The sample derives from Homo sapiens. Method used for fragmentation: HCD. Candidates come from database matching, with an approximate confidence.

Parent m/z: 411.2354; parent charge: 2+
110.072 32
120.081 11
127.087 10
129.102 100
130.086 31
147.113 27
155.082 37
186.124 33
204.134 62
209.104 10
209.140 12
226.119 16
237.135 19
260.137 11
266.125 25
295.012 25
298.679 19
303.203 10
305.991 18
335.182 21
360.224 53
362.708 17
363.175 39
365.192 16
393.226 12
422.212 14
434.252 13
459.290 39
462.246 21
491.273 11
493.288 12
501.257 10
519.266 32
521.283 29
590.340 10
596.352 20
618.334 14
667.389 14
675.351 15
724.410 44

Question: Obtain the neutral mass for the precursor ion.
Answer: First m/z − 1.00728, then × 2: 820.456 Da.

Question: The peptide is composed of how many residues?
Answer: Residues: 9.

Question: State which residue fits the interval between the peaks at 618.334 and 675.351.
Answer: The spacing comes out at 57.017. That corresponds to glycine (G), residue mass 57.021.

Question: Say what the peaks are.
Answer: 147.113 is y1 +K | 204.134 is y2 +G | 303.203 is y3 +V | 360.224 is y4 +G | 459.290 is y5 +V | 596.352 is y6 +H | 298.679 is y6++ | 667.389 is y7 +A | 724.410 is y8 +G | 362.708 is y8++ | 155.082 is b2 +PG | 226.119 is b3 +A | 363.175 is b4 +H | 462.246 is b5 +V | 519.266 is b6 +G | 260.137 is b6++ | 618.334 is b7 +V | 675.351 is b8 +G | 129.102 is y1-H2O | 130.086 is y1-NH3 | 186.124 is y2-H2O | 501.257 is b6-H2O | 127.087 is a2 | 335.182 is a4 | 434.252 is a5 | 491.273 is a6 | 590.340 is a7 | 209.104 is int(AH) | 209.140 is int(HV-CO) | 237.135 is int(HV) | 266.125 is int(GAH) | 365.192 is int(GAHV) | 393.226 is int(HVGV) | 110.072 is Imm-H

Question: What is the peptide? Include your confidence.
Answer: PGAHVGVGK (prob. 99%)

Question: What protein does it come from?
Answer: Large ribosomal subunit protein bL27m (MRPL27, Q9P0M9), residues 77 to 85.

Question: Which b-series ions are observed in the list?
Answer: b2, b3, b4, b5, b6, b7 and b8.

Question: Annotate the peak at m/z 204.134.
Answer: m/z 204.134 is identified as y2, representing the last 2 residues (GK), charge 1+.